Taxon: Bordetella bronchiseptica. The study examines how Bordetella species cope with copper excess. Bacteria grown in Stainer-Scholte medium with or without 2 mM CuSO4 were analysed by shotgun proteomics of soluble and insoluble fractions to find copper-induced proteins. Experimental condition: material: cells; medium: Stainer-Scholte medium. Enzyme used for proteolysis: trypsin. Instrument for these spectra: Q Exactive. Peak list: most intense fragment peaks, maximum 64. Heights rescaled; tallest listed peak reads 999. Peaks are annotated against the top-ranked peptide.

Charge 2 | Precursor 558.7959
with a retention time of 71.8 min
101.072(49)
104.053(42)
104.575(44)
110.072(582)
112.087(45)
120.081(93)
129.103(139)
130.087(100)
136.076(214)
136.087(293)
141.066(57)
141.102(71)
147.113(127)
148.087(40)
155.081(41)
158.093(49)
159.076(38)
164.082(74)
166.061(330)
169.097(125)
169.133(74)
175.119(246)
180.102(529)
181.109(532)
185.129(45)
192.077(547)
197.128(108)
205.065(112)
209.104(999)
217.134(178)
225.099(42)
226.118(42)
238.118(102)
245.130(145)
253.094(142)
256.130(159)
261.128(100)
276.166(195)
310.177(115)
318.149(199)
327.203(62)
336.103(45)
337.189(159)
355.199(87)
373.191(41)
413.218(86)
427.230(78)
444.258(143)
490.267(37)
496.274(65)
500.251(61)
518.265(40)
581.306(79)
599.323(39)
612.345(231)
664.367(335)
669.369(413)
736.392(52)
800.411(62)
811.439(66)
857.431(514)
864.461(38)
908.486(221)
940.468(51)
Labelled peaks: immonium H (110.07), immonium F (120.08), y1-18 (129.10), y1-17 (130.09), immonium Y (136.08), y1 (147.11), a2 (181.11), b2 (209.10), int PAS-18 (238.12), int PAS (256.13), y2 (310.18), int PASV (355.20), int PFPA (413.22), y4 (496.27), int PFPAS (500.25), int PASVY (518.27), int PFPASV (599.32), y6 (664.37), y7 (811.44), y8 (908.49)
Putative peptide: AHPFPASVYK
Reliability: 0.99
Could also be: none in contention
Error: +0.8 ppm | Explained intensity: 41% | Backbone bonds with an ion: 6 of 9 | From protein: Phosphomannomutase/phosphoglucomutase (algC, A0ABR4RN27) | Protein positions: 2-11 | Protein's organism: Bordetella bronchiseptica | Neutral mass: 1115.577 Da | Order not shown by the fragments: A1-H2, P5-A6, S7-V8
Apparently also in the isolation window: IM[Oxidation]GMGPAPATR [z=2] - y1 (175.12), b2 (261.13), y2 (276.17), b3 (318.15), y4 (444.26), y6 (612.35), y7 (669.37), y8 (800.41), y9 (857.43)